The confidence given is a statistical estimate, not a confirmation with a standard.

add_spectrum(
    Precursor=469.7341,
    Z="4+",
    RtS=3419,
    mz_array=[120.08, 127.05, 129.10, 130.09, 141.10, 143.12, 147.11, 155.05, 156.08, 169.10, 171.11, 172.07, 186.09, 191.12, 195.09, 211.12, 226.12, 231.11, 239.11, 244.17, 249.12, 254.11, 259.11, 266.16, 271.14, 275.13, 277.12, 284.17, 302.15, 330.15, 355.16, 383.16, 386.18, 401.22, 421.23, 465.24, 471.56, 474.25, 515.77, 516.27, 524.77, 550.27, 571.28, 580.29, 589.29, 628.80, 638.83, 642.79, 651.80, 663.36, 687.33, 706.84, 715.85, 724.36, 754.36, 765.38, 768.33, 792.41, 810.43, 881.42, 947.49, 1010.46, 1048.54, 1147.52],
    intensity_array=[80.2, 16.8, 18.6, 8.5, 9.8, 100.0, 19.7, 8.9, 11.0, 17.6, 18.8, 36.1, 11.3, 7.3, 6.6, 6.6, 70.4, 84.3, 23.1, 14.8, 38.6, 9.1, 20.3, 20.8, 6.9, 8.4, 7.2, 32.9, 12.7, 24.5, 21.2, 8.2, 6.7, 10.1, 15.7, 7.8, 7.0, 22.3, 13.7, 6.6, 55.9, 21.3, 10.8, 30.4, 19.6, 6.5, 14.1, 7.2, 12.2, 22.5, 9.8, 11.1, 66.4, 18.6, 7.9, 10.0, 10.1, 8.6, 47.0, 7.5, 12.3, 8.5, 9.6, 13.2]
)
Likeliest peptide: (-18.01)-EFAVGNVETHFIEHHK
Certainty: leaning
Close rivals: none found
What each peak is:
147.11,y1+
284.17,y2+
421.23,y3+
211.12,y3++
550.27,y4+
663.36,y5+
810.43,y6+
947.49,y7+
474.25,y7++
1048.54,y8+
524.77,y8++
589.29,y9++
638.83,y10++
724.36,y12++
259.11,b2+
330.15,b3+
129.10,y1-H2O+
130.09,y1-NH3+
266.16,y2-H2O+
792.41,y6-H2O+
465.24,y7-H2O++
515.77,y8-H2O++
580.29,y9-H2O++
687.33,y11-NH3++
715.85,y12-NH3++
765.38,y13-NH3++
231.11,a2+
302.15,a3+
143.12,AV-CO internal
171.11,AV internal
172.07,GN internal
239.11,TH internal
271.14,VGN internal
275.13,HH internal
386.18,THF internal
120.08,imm(F)

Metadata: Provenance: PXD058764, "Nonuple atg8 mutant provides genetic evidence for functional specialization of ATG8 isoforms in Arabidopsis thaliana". Derived from Arabidopsis thaliana. Recorded for this sample: strain: Col-0; material: seedlings, 7-day-old; extract: streptavidin pull-down of biotinylated proteins, on-bead trypsin digest. Proteins were proteolysed with trypsin. Run on Orbitrap Exploris 480, fragmented with HCD.